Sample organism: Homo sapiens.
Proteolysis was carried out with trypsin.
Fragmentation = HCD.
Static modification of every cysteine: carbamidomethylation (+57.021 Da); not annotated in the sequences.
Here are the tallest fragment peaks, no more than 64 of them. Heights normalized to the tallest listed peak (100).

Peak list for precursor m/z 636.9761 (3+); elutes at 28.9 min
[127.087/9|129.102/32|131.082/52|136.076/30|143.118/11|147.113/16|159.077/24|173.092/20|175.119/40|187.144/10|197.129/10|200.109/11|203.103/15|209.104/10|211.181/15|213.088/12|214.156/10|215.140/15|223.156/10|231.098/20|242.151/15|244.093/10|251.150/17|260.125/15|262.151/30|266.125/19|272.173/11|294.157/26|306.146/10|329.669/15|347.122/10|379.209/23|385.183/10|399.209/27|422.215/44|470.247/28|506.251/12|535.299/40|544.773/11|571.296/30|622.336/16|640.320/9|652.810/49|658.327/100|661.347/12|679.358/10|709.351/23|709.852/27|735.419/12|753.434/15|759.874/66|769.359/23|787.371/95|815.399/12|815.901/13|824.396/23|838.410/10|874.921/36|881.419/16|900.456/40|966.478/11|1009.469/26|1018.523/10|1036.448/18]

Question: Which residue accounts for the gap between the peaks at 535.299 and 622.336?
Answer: Gap: 87.037 | Match: serine (S) | Residue mass: 87.032

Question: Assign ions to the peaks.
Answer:
  129.102 a1
  173.092 int TA
  175.119 y1
  200.109 y3^2
  209.104 int AH
  214.156 int QL-CO
  242.151 int QL
  244.093 int DQ
  260.125 int STA
  262.151 y2
  266.125 int HQ
  294.157 b2
  329.669 y6^2
  347.122 int SGSD
  379.209 int HQL
  385.183 y7-H2O^2
  399.209 y3
  422.215 b3
  470.247 y4
  506.251 y9-NH3^2
  535.299 b4
  571.296 y5
  622.336 b5
  640.320 y6-H2O
  658.327 y6
  661.347 b6-H2O
  679.358 b6
  769.359 y7-H2O
  787.371 y7
  824.396 b15^2
  881.419 b8
  900.456 y8
  1009.469 b9

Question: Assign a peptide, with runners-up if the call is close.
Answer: [Carbamyl]-LHQLSGSDQLESTAHSR
Estimated confidence: 0.99
Alternative assignments: none

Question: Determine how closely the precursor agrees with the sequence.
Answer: theoretical_mz=636.9768; error=-1.1 ppm.